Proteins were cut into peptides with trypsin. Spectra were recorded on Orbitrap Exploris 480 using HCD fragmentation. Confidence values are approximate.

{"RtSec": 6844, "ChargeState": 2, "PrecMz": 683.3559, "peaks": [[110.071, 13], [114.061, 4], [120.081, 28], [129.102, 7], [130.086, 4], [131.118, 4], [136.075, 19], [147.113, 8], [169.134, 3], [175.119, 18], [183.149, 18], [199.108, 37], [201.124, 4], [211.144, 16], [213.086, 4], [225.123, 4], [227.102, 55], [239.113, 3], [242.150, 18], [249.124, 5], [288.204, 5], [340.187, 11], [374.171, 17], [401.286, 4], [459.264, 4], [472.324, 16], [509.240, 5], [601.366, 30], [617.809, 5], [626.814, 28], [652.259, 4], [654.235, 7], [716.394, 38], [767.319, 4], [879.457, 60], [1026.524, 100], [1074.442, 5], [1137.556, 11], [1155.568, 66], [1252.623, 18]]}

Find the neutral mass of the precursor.
1364.697 Da, obtained as 2 × (m/z − 1.00728).

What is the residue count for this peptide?
Peptide length = 11 residues.

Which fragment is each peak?
175.119 (y1 +R) | 288.204 (y2 +L) | 401.286 (y3 +L) | 472.324 (y4 +A) | 601.366 (y5 +E) | 716.394 (y6 +D) | 879.457 (y7 +Y) | 1026.524 (y8 +F) | 1155.568 (y9 +E) | 1252.623 (y10 +P) | 626.814 (y10^2) | 211.144 (b2 +LP) | 340.187 (b3 +E) | 1137.556 (y9-H2O) | 617.809 (y10-H2O^2) | 183.149 (a2) | 199.108 (internal PE-CO) | 227.102 (internal PE) | 374.171 (internal PEF) | 652.259 (internal PEFYD) | 120.081 (imm. F) | 136.075 (imm. Y)

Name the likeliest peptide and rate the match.
1) LPEFYDEALLR (0.99)

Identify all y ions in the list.
y1, y2, y3, y4, y5, y6, y7, y8, y9 and y10.

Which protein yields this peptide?
Ubiquitin-protein ligase E3C (Ube3c, Q80U95), residues 1057 to 1067.

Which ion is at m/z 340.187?
m/z 340.187 is b3: the first 3 residues (LPE), charge 1+.

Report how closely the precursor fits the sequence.
The error is -0.3 ppm relative to the theoretical m/z of 683.3561.